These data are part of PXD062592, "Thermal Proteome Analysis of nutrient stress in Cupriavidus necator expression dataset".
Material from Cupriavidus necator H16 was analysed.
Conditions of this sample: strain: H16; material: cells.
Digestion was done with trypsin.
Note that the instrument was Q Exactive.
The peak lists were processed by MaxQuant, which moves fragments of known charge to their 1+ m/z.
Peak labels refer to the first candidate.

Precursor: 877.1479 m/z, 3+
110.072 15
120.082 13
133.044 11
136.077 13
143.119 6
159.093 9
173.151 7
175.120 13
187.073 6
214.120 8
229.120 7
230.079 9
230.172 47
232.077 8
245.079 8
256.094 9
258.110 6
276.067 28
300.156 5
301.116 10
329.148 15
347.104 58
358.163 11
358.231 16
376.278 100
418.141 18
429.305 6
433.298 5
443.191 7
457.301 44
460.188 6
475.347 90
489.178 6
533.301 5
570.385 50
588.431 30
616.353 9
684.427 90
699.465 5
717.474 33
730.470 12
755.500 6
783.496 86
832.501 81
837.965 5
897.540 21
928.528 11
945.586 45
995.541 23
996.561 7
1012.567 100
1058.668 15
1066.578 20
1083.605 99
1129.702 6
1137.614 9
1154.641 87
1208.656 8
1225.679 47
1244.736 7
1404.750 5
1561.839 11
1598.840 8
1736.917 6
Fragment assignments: y1 376.278 | y2 475.347 | y3 588.431 | y4 717.474 | y5 832.501 | y6 945.586 | y7 1058.668 | y8 1129.702 | y9 1244.736 | b2 358.231 | b3 457.301 | b4 570.385 | b5 684.427 | b6 783.496 | b7 897.540 | b8 1012.567 | b9 1083.605 | b10 1154.641 | b11 1225.679 | y4-H2O 699.465 | b8-NH3 995.541 | b9-NH3 1066.578 | b10-NH3 1137.614 | b11-NH3 1208.656 | a3 429.305 | a6 755.500 | internal-DA 187.073 | internal-NV 214.120 | internal-ID 229.120 | internal-ND 230.079 | internal-AC[Carbamidomethyl] 232.077 | internal-DE 245.079 | internal-DAA 258.110 | internal-C[Carbamidomethyl]D 276.067 | internal-DAL 300.156 | internal-NDA 301.116 | internal-VND 329.148 | internal-AC[Carbamidomethyl]D 347.104 | internal-IDE 358.163 | internal-AAC[Carbamidomethyl]D 418.141 | internal-NVND 443.191 | internal-C[Carbamidomethyl]DAL 460.188 | immonium C(cam) 133.044 | tag ion 230.172
Best candidate: [TMT6plex]-GAVLNVNDAAAC[Carbamidomethyl]DALIDEIVK[TMT6plex] [0.99]
Modified residues: a TMT 6/10/11-plex tag on the N-terminus, carbamidomethylation on C12 and a TMT 6/10/11-plex tag on K21
Theoretical neutral mass: 2628.4198 Da
Precursor error: +0.8 ppm
Bonds covered: 19 of 20
Protein: 3-oxoacyl-[acyl-carrier-protein] reductase (fabG, Q0K8M1)
Organism: Cupriavidus necator
Neutral mass: 2628.422 Da